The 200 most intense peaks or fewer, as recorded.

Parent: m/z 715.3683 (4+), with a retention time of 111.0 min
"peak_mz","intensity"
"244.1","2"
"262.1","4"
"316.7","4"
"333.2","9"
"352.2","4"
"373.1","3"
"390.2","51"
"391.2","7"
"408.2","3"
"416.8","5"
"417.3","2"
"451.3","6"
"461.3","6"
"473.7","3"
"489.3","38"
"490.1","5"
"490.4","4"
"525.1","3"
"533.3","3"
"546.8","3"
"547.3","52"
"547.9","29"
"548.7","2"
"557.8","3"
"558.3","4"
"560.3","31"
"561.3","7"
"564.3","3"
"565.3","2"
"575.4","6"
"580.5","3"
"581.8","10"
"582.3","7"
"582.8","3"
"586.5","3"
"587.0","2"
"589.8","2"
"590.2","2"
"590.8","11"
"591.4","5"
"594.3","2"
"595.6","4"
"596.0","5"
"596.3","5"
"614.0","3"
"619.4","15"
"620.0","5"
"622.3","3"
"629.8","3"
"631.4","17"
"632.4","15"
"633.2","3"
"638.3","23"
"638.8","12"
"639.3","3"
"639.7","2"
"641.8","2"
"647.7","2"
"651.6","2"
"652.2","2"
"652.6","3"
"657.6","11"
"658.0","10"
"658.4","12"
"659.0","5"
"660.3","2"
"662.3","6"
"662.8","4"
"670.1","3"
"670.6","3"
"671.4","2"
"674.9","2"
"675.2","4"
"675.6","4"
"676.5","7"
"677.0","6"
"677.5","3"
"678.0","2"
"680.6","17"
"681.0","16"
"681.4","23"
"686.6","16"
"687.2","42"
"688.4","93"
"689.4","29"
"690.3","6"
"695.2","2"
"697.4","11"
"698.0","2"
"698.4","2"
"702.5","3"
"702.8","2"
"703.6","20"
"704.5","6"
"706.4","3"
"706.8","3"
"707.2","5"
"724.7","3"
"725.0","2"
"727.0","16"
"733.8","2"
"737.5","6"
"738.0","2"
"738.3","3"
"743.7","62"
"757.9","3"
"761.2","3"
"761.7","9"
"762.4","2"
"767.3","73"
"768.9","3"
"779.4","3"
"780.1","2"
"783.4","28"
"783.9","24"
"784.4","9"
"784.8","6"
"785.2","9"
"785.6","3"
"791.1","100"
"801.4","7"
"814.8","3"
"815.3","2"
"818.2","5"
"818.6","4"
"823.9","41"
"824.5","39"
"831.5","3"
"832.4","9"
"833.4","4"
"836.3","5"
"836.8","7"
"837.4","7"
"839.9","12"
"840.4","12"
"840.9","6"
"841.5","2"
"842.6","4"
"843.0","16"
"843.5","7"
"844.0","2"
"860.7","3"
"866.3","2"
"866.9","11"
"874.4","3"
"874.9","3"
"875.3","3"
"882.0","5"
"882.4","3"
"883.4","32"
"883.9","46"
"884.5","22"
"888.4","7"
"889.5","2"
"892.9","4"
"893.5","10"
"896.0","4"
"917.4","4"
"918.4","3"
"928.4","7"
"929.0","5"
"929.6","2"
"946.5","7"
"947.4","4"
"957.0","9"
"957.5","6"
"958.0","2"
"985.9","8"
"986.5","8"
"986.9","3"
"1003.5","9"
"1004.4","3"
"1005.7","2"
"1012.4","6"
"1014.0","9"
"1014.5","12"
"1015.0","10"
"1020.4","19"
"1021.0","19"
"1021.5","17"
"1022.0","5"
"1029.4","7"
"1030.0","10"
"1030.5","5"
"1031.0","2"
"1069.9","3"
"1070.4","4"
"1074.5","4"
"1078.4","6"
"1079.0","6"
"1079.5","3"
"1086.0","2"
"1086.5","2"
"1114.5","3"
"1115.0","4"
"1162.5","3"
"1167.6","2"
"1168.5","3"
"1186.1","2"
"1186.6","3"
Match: [TMTpro]-GVNGAENFSIIENLADSLGAAVGASR and a sodium ion in place of a proton (+21.982 Da), position not fixed by the fragments (90%)
Precursor neutral mass: 2857.444 Da
Assignments: y3 = 333.2 | y4 = 390.2 | y4 13C = 391.2 | y5 = 489.3 | y5 13C = 490.1 | a3 = 547.3 | y6 = 560.3 | y6 13C = 561.3 | b3 = 575.4 | y7 = 631.4 | y8 = 688.4 | y8 13C = 689.4 | y15^2+ = 727.0 | y16^2+ or y9-18 = 783.4 | b6 = 832.4 | b6 13C = 833.4 | y17^2+ = 839.9 | y18^2+ = 883.4 | b7 = 946.5 | b7 13C = 947.4 | y19^2+ = 957.0 | b16^2+ = 985.9 | y11 = 1003.5 | y11 13C = 1004.4 | y20^2+ = 1014.0

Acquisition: Sample from Streptomyces formicae. Sample conditions: material: whole-cell biomass; medium: SFM agar; time: 5 days growth. The proteins were cleaved with trypsin. Recorded with CID fragmentation (instrument: Orbitrap Eclipse). Expect fragment mass errors of up to 0.5 m/z.